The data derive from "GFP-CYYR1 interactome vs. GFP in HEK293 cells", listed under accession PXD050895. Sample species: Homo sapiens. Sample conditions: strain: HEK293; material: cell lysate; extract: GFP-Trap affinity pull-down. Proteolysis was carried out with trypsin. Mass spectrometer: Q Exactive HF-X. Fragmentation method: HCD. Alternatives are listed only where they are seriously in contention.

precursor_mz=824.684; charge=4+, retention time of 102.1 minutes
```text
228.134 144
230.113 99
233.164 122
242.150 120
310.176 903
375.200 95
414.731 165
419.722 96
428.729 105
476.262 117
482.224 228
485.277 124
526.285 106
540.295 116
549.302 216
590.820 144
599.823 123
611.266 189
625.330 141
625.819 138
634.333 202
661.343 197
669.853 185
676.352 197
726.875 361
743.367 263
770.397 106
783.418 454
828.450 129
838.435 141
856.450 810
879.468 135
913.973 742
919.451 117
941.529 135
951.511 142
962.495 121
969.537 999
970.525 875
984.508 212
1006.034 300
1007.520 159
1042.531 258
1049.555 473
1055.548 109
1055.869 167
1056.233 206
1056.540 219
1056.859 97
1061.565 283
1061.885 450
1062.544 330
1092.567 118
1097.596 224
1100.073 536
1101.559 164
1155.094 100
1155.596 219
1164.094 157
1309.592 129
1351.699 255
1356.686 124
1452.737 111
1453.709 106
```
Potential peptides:
1) IGTADRELIQTSALNFLTPLRNFIEGDYK | 0.99
Formula: C148H235N39O46
Monoisotopic mass: 3294.7248 Da
Intensity explained: 62%
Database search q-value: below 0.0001
Protein: Endophilin-B1 (SH3GLB1, Q9Y371)
Position in protein: 128-156
Fragment assignments: 228.134 is int. LN; 230.113 is int. QT; 242.150 is int. IQ; 310.176 is y2; 375.200 is int. LNF; 419.722 is b8-H2O(2+); 428.729 is b8(2+); 476.262 is b9-H2O(2+); 482.224 is y4; 540.295 is b10-H2O(2+); 549.302 is b10(2+); 590.820 is b11-H2O(2+); 599.823 is b11(2+); 611.266 is y5; 634.333 is b12-H2O(2+); 669.853 is b13-H2O(2+); 676.352 is y11(2+); 726.875 is y12(2+); 743.367 is b7; 783.418 is y13(2+); 828.450 is a8; 838.435 is b8-H2O; 856.450 is b8; 913.973 is y15(2+); 969.537 is b9; 1006.034 is y17(2+); 1049.555 is y18(2+); 1097.596 is b10; 1100.073 is y19(2+); 1155.094 is y20-H2O(2+); 1155.596 is y20-NH3(2+); 1164.094 is y20(2+); 1351.699 is y11; 1452.737 is y12